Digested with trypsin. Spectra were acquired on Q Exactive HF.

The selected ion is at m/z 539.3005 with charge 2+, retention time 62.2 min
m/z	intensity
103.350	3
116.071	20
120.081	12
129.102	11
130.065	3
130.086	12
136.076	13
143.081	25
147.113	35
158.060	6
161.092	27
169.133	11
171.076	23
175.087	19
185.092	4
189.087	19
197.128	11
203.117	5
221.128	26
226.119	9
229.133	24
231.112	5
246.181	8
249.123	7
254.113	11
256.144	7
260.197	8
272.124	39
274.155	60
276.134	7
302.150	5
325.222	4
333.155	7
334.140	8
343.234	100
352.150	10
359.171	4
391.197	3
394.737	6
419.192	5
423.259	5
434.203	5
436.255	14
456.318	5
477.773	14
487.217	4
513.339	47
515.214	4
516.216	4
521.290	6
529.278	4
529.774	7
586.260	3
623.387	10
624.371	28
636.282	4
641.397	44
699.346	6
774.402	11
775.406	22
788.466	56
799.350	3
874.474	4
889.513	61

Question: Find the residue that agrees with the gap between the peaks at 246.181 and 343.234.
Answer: The interval measures 97.053 and matches proline (P), residue mass 97.053.

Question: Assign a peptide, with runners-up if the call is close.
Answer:
  STTFQGLPVK, near certain

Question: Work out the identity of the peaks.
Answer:
120.081 → imm. F
129.102 → y1-H2O
130.086 → y1-NH3
147.113 → y1
161.092 → a2
169.133 → internal-PV-CO
171.076 → b2-H2O
189.087 → b2
197.128 → internal-PV
221.128 → internal-TF-CO
231.112 → internal-TF-H2O
246.181 → y2
249.123 → internal-TF
272.124 → b3-H2O
276.134 → internal-FQ
325.222 → y3-H2O
333.155 → internal-FQG
343.234 → y3
394.737 → y7^2+
419.192 → b4-H2O
434.203 → internal-TFQG
436.255 → y8-H2O^2+
456.318 → y4
513.339 → y5
624.371 → y6-NH3
641.397 → y6
788.466 → y7
889.513 → y8

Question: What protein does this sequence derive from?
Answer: Uncharacterized protein (AWC38_SpisGene4292, A0A2B4SPA7), residues 367 to 376.

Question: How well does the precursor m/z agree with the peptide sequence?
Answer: Calculated m/z: 539.3006; error: -0.2 ppm.

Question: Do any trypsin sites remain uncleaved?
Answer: No, none.